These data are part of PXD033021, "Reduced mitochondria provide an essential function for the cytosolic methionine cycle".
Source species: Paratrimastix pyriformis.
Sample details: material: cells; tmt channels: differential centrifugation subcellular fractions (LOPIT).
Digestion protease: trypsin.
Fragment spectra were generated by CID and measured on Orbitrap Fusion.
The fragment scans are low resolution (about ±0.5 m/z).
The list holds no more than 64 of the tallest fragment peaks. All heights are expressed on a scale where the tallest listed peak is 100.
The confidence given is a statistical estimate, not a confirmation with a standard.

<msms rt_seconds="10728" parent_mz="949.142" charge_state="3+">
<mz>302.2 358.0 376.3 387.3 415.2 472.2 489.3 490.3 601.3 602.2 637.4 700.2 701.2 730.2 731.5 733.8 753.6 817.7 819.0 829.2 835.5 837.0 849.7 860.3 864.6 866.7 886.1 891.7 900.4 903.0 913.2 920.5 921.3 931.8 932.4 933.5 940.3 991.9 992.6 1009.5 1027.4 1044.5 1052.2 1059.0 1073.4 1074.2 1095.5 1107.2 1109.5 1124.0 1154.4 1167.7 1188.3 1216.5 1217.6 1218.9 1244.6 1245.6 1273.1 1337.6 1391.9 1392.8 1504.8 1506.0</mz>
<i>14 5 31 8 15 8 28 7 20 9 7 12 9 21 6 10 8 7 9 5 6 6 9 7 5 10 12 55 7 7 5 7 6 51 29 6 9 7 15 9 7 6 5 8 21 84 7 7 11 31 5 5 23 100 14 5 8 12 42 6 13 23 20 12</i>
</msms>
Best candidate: [Acetyl]-MQIGEVYSGFLLQEIHEVPEIESR
Probability correct: 99%
Could also be: none
Mods: acetylation on the N-terminus | Monoisotopic mass: 2844.4004 Da | Share of listed intensity explained: 46% | Order not fixed by the main ion series: S8-F10, E14-I15, H16-E17, E20-R24
What each peak is:
* 302.2 = b2
* 387.3 = a3
* 415.2 = b3
* 472.2 = b4
* 489.3 = y12^3
* 601.3 = b5
* 602.2 = b5 isotope
* 700.2 = b6
* 730.2 = y6
* 733.8 = y12^2
* 829.2 = y7
* 891.7 = y23^3
* 932.4 = b8-H2O
* 933.5 = b8-H2O isotope
* 940.3 = y8-H2O or y16-NH3^2
* 991.9 = y17^2
* 1009.5 = b17^2
* 1073.4 = y18^2
* 1095.5 = y9
* 1107.2 = b19^2
* 1154.4 = b10
* 1216.5 = y21^2
* 1273.1 = y22^2
* 1337.6 = y11